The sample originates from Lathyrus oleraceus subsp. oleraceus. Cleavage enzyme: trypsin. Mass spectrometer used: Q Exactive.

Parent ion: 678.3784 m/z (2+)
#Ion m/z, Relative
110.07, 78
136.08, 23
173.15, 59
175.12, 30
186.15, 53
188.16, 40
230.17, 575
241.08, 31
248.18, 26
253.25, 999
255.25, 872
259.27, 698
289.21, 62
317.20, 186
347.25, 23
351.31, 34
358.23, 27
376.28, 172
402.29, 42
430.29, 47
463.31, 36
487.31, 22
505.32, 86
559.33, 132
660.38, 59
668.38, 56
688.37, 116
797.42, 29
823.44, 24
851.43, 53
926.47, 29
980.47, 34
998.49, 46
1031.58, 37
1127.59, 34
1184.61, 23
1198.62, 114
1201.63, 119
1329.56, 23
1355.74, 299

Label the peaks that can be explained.
230.17 = tag ion; 1355.74 = parent; 317.20 = b1; 376.28 = y1; 559.33 = b3; 688.37 = b4; 505.32 = y2; 289.21 = a1; 660.38 = a4; 668.38 = y3; 851.43 = b5; 430.29 = b2; 402.29 = a2; 980.47 = b6; 797.42 = y4; 926.47 = y5; 823.44 = a5; 136.08 = Imm-Y; 487.31 = y2-H2O

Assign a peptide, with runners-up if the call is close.
[TMT6plex]-SIEEYEK[TMT6plex]
Confidence: 99%

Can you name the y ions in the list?
y1, y2, y3, y4 and y5.

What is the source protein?
4-hydroxyphenylpyruvate dioxygenase (KIW84_020466, A0A9D5B8M1, Pisum sativum), residues 503 to 509.

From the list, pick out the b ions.
b1, b2, b3, b4, b5 and b6.

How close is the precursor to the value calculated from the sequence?
m/z calculated: 678.3766. Resulting error: +2.7 ppm.